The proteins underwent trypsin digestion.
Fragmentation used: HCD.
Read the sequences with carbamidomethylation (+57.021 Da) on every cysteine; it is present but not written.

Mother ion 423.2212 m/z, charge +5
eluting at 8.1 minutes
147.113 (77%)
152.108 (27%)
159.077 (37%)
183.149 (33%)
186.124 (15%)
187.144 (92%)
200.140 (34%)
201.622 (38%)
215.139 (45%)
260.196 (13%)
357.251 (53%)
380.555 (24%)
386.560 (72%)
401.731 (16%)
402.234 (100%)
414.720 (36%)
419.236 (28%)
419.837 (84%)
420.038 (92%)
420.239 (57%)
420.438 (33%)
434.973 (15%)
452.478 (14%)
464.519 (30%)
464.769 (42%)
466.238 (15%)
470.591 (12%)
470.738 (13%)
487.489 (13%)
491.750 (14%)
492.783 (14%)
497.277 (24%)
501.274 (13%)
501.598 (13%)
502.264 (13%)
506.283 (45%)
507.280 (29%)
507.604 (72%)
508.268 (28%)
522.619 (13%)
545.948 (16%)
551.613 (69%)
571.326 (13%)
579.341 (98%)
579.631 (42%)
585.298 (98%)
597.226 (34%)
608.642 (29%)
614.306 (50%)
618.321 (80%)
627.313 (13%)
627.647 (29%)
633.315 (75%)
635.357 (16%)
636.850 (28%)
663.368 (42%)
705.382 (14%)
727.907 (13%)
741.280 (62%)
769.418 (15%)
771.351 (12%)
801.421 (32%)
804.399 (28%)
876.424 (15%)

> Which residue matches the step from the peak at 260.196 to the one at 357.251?
Measured gap 97.055 versus residue mass 97.053: a match to proline (P).

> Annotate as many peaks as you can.
y1 at 147.113 | a2 at 187.144 | b2 at 215.139 | y2 at 260.196 | y3 at 357.251 | y10+++ at 386.560 | y12+++ at 470.591 | internal-HRHA at 502.264 | y14+++ at 551.613 | y10++ at 579.341 | y15+++ at 585.298 | y16+++ at 614.306 | y17+++ at 633.315 | y11++ at 636.850 | y12++ at 705.382 | y13++ at 769.418

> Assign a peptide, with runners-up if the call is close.
* LTGSTDQHDHRHAGNKPIK 99%

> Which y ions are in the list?
y1, y2, y3, y10, y11, y12, y13, y14, y15, y16 and y17.

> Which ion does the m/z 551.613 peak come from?
m/z: 551.613 | Ion: y14+++ | Description: the last 14 residues (DQHDHRHAGNKPIK), charge 3+